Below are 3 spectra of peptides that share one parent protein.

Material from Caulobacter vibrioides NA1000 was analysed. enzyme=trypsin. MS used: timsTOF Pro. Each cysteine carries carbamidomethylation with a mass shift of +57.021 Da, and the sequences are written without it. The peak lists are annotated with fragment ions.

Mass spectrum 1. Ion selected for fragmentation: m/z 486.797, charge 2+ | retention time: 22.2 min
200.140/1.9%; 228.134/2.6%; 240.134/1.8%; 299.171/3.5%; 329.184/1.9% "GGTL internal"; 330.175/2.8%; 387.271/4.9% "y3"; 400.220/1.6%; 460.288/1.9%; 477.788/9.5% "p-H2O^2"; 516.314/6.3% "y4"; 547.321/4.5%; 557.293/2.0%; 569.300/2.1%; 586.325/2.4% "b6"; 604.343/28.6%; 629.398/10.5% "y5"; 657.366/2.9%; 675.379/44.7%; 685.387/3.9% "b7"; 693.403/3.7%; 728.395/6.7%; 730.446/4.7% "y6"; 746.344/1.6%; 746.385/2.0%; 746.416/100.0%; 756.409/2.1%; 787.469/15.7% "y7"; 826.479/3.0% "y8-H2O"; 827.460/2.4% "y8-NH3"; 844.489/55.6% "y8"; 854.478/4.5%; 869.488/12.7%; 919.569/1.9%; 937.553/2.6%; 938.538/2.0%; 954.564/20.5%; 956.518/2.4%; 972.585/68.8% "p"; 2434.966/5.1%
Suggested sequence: KGGTLEVIR, 0.99

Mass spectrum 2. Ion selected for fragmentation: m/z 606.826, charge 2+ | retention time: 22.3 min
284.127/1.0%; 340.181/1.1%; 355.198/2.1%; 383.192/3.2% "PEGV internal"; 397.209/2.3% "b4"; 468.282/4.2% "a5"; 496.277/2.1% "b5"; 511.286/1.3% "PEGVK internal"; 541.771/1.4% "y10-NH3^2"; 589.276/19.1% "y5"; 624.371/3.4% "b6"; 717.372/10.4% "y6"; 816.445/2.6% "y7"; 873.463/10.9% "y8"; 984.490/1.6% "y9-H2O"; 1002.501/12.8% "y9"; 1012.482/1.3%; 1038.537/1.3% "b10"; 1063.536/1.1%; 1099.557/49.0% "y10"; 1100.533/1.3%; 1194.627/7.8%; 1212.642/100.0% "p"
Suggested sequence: LPEGVKPAMDR, 0.99

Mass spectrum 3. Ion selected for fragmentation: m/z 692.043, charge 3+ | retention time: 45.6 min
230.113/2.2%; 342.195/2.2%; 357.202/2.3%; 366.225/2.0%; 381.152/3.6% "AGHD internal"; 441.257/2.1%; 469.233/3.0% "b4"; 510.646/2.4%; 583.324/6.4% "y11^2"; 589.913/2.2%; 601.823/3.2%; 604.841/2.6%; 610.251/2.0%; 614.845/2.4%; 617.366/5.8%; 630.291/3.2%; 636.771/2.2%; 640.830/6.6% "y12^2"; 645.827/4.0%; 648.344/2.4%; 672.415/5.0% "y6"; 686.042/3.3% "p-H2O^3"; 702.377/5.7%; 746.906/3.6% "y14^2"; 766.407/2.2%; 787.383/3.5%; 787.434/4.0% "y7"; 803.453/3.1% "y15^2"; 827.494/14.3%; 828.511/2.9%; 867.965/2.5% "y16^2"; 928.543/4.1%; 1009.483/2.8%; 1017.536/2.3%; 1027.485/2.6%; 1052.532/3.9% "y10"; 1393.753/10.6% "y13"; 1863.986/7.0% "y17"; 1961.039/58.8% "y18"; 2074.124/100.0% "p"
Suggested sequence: IPEELVIDLAGHDIGDVIR, 0.99

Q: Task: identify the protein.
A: Large ribosomal subunit protein bL25 (rplY, B8GZU9).

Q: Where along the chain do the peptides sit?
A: KGGTLEVIR (121-129), IPEELVIDLAGHDIGDVIR (141-159), LPEGVKPAMDR (165-175).

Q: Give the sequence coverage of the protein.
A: Coverage by residue: 39 of 197 (20%).